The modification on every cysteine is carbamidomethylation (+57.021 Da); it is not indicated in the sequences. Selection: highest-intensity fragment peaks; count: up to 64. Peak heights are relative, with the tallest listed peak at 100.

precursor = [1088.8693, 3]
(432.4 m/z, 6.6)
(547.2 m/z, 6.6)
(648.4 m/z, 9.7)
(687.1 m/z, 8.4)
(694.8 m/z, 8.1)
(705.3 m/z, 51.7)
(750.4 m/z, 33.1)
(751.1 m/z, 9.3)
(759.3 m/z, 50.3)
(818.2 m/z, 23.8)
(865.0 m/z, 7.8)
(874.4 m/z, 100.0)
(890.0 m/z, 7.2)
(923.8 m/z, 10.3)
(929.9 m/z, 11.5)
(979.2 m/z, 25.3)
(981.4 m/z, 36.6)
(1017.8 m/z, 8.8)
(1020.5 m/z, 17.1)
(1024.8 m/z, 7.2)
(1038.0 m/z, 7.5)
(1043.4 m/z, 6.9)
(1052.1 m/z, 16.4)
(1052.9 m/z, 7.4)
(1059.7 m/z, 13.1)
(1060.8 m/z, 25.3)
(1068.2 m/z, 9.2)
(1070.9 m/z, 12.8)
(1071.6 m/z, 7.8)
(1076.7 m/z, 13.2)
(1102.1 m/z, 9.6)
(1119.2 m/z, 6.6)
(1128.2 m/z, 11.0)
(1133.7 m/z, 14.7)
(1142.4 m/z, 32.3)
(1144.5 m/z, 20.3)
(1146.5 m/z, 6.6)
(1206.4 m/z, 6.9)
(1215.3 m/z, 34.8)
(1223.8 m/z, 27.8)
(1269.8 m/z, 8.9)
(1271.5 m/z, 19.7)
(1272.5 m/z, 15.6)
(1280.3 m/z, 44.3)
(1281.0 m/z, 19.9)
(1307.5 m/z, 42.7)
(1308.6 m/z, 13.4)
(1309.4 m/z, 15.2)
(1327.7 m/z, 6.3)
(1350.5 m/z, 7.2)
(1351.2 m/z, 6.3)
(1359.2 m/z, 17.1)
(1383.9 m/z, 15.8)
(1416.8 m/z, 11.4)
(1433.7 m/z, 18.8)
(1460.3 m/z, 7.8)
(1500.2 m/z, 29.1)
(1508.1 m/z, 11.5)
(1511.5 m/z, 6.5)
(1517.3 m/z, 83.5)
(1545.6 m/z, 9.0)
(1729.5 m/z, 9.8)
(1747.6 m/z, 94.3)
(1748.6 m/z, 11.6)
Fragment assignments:
- 874.4: y15++
- 1747.6: y15
- 1517.3: b27++
- 705.3: y7
- 759.3: b14++
- 1280.3: b22++
- 1307.5: y11
- 981.4: y9
- 1215.3: b21-H2O++ or b21-NH3++
- 750.4: b14-H2O++
- 1142.4: b20++
- 1223.8: b21++
- 979.2: b18++
- 1060.8: b19++
- 818.2: y8
- 1144.5: y10
- 1271.5: b22-H2O++
- 1433.7: y25++
- 1052.1: b19-H2O++
- 1383.9: y24++
- 1309.4: b23++
- 1133.7: b20-H2O++
- 1308.6: y11 M+1
- 1748.6: y15 M+1
- 929.9: b17++
- 1508.1: b27-H2O++
- 1416.8: b25++
- 923.8: y16++
- 648.4: y6
- 1545.6: b28++
- 1269.8: y22++
- 687.1: y7-H2O
- 1350.5: b24-H2O++
- 1024.8: y18++
- 1206.4: y21++
- 547.2: y5
- 432.4: y4
- 1146.5: b10
- 1511.5: y27++
- 1327.7: y23++
Call: QNGVVIDKYEASNVPEDVYYYLGTDSLGR
Estimated probability: 0.99
Precursor error: +7.3 ppm
Share of listed intensity explained: 79%
Protein match: Oligopeptide transport system permease protein (C8U37_10836, A0A2T5IKX8)
Residues whose order the peaks leave open: Q1-N2, G3-V4, Y9-E10, S12-N13, P15-D17, S26-L27

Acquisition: The origin of the sample is Trichococcus patagoniensis. Digest: trypsin. Acquired on LTQ Orbitrap with CID. Fragment m/z values are accurate only to about 0.5.